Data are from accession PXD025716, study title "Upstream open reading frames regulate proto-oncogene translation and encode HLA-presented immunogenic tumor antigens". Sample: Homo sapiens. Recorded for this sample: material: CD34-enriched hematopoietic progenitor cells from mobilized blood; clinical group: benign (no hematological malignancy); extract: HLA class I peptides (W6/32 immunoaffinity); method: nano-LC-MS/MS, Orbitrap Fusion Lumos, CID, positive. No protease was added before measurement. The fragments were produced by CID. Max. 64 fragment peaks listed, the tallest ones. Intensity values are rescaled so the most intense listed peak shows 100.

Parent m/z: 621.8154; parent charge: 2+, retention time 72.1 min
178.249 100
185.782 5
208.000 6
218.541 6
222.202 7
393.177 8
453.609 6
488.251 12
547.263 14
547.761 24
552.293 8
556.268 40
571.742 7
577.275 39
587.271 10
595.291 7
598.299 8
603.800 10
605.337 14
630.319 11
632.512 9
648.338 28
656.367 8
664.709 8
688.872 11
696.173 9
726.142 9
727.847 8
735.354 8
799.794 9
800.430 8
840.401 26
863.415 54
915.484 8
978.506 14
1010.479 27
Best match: TYQRWQFTL
Posterior probability: 0.99
Elemental formula: C59H83N15O15
Calculated mass: 1241.6193 Da
Precursor mass error: -2.5 ppm
Share of listed intensity explained: 32%
Bond coverage: 6 of 8
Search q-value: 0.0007
Protein: Pre-mRNA-processing-splicing factor 8 (PRPF8, Q6P2Q9)
Organism: Homo sapiens
Observed mass: 1241.616 Da
Stretches of unproven order: T1-Y2, R4-W5
Peak labels: 393.177 -> b3+, 547.263 -> b8-H2O++, 547.761 -> b8-NH3++, 556.268 -> b8++, 735.354 -> b5+, 863.415 -> b6+, 978.506 -> y7+, 1010.479 -> b7+